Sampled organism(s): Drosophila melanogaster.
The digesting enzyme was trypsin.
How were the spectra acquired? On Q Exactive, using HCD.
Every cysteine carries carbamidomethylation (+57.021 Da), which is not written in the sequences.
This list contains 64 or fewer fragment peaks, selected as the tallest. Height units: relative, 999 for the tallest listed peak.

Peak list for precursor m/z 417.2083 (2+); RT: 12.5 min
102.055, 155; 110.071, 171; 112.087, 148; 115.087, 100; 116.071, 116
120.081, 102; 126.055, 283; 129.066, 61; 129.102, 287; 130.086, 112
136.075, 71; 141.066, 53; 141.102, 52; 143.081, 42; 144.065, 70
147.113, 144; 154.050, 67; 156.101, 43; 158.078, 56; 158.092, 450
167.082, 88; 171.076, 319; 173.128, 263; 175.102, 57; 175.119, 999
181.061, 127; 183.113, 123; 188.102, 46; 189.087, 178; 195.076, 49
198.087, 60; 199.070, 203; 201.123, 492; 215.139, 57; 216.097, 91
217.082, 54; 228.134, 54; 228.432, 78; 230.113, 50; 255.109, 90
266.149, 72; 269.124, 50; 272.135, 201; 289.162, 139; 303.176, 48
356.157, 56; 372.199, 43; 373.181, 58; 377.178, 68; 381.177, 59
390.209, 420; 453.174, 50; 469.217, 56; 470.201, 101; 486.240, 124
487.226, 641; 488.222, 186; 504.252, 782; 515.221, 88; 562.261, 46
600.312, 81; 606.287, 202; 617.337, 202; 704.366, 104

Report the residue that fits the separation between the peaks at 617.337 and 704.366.
The observed gap, 87.029, agrees with the residue mass of serine (S), 87.032.

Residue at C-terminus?
Arginine (R).

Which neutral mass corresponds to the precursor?
It is 832.402 Da, since (m/z − 1.00728) × 2 gives that value.

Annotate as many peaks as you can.
y1 +R at 175.119; y2 +N at 289.162; y3 +T at 390.209; y4 +N at 504.252; y5 +L at 617.337; y6 +S at 704.366; b2 +ES at 217.082; y1-NH3 at 158.092; y2-NH3 at 272.135; y3-H2O at 372.199; y3-NH3 at 373.181; y4-H2O at 486.240; y4-NH3 at 487.226; y5-NH3 at 600.312; b2-H2O at 199.070; a1 at 102.055; a2 at 189.087; int SL-CO at 173.128; int SL-H2O at 183.113; int NT-CO at 188.102; int NT-H2O at 198.087; int SL at 201.123; int NT at 216.097; int LN at 228.134; Imm-R-NH3 at 112.087

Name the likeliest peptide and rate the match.
ESLNTNR (near certain, 99%)

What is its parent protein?
SUMO-activating enzyme subunit 1 (CG12276, A0ANV7), residues 88 to 94; number of other genes with the same peptide: 1.